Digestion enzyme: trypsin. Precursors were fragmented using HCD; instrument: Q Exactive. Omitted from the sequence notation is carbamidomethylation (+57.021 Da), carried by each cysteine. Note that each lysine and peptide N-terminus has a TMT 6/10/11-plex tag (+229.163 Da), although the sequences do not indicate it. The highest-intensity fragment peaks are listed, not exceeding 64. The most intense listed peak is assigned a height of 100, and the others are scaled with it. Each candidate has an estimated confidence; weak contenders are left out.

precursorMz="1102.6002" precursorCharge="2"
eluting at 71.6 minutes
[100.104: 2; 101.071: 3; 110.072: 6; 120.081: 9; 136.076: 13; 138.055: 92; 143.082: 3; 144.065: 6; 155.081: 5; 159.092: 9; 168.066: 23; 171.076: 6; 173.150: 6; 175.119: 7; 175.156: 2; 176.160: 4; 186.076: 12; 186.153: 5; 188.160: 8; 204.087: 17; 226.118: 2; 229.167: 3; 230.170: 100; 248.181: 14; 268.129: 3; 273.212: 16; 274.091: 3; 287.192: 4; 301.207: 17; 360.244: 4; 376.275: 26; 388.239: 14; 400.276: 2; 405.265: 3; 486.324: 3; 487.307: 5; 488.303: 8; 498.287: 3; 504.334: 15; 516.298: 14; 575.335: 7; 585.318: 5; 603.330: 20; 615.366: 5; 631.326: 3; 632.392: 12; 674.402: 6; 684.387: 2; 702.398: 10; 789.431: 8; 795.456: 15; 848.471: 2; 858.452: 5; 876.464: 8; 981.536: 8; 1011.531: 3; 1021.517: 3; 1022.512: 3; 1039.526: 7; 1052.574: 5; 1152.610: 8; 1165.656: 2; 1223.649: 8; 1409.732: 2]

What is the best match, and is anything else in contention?
ASQSVSSYLAWYQQK
Certainty: 90%

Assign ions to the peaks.
101.07 (imm. Q), 136.08 (imm. Y), 159.09 (imm. W), 230.17 (whole tag), 273.21 (a1), 301.21 (b1), 360.24 (a2), 376.28 (y1), 388.24 (b2), 486.32 (y2-18), 487.31 (y2-17), 488.30 (a3), 498.29 (b3-18), 504.33 (y2), 516.30 (b3), 575.34 (a4), 585.32 (b4-18), 603.33 (b4), 615.37 (y3-17), 632.39 (y3), 674.40 (a5), 684.39 (b5-18), 702.40 (b5), 789.43 (b6), 795.46 (y4), 848.47 (a7), 858.45 (b7-18), 876.46 (b7), 981.54 (y5), 1011.53 (a8), 1021.52 (b8-18), 1022.51 (b8-18 M+1), 1039.53 (b8), 1052.57 (y6), 1152.61 (b9), 1165.66 (y7), 1223.65 (b10), 1409.73 (b11)

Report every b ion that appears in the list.
b1, b2, b3, b4, b5, b6, b7, b8, b9, b10 and b11.

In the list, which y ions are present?
y1, y2, y3, y4, y5, y6 and y7.

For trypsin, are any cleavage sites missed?
Count: 0.